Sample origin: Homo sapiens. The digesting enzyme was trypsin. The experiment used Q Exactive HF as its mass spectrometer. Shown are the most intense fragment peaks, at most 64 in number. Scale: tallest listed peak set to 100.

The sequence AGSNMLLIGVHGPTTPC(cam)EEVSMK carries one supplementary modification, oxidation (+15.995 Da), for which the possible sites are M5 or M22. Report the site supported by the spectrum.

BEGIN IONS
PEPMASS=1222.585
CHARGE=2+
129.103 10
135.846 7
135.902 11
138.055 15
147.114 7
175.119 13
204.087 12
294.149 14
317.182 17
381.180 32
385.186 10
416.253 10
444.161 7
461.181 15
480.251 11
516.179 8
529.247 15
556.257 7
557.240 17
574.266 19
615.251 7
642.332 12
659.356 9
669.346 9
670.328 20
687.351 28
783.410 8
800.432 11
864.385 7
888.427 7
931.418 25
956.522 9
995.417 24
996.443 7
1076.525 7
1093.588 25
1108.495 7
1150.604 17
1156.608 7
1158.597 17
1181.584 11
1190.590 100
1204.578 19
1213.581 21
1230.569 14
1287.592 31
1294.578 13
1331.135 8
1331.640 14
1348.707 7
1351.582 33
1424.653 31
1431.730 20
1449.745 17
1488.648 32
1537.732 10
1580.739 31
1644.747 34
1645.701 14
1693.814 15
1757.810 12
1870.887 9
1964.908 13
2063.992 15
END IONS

y12 at 1351.582, y13 at 1488.648 and y15 at 1644.747 will fit M22 but will not fit M5. Result: site M22, AGSNMLLIGVHGPTTPC(cam)EEVSM(ox)K.

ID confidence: 99%
Fragment matches: y1-H2O (129.103), y1 (147.114), y2 (294.149), y3-CH4SO (317.182), y3 (381.180), y4-CH4SO (416.253), b5-NH3 (444.161), b5 (461.181), y4 (480.251), internal-PC(cam)EE (516.179), b6-H2O (556.257), b6-NH3 (557.240), b6 (574.266), a7 (659.356), b7-H2O (669.346), b7-NH3 (670.328), b7 (687.351), b8-NH3 (783.410), b8 (800.432), y8-CH4SO (931.418), b10 (956.522), y8 (995.417), b11 (1093.588), b12 (1150.604), parent-CH4SO^2 (1190.590), parent-H2O^2 (1213.581), y11-CH4SO (1230.569), y12-CH4SO (1287.592), y11 (1294.578), b14 (1348.707), y12 (1351.582), y13-CH4SO (1424.653), b15-H2O (1431.730), b15 (1449.745), y13 (1488.648), y15-CH4SO (1580.739), y15 (1644.747), y16-CH4SO (1693.814), y16 (1757.810), y17 (1870.887), b19 (1964.908), b20 (2063.992)